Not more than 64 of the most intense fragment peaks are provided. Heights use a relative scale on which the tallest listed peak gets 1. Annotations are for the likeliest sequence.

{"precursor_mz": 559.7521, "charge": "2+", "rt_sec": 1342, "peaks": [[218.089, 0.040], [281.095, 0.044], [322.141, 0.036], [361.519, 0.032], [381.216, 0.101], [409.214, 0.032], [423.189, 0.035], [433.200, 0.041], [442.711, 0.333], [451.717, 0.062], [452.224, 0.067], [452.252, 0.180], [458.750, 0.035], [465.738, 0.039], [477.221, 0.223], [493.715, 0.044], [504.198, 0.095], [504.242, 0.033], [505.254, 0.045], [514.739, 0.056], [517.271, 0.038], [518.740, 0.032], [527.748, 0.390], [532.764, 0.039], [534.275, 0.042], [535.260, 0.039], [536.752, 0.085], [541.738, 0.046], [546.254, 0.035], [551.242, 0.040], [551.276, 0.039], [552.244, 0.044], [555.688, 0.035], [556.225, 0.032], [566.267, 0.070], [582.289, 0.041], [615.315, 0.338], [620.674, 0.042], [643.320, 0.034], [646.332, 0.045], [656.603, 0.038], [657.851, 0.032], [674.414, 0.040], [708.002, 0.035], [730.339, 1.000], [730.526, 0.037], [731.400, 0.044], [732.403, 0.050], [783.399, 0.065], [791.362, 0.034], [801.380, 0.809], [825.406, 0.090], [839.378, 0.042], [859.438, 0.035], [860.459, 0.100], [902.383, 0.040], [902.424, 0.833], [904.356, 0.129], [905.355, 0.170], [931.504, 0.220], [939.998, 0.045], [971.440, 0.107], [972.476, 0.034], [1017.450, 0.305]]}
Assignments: 322.141 int. YAS, 381.216 y3, 442.711 y8-H2O²⁺, 451.717 y8²⁺, 452.252 y4, 504.198 b5, 551.242 precursor-NH3²⁺, 615.315 y5, 730.339 y6, 801.380 y7, 902.424 y8, 1017.450 y9
Putative peptide: TS[Formyl]TADYASFK - 80%; else T[Formyl]STADYASFK - 5%
The site of the modification is ambiguous.
Protein match: Fibrinogen gamma-B chain (FGG, P12799); Protein's organism: Bos taurus; Neutral mass: 1117.490 Da

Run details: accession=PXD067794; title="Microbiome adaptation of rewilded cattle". The sample derives from Bos taurus. Sample details: material: feces; setting: rewilded free-ranging herd, forest and coastal foraging; extract: microbial cell protein, in-gel tryptic digest. Cleaved with trypsin. Mass spectrometer used: timsTOF Pro.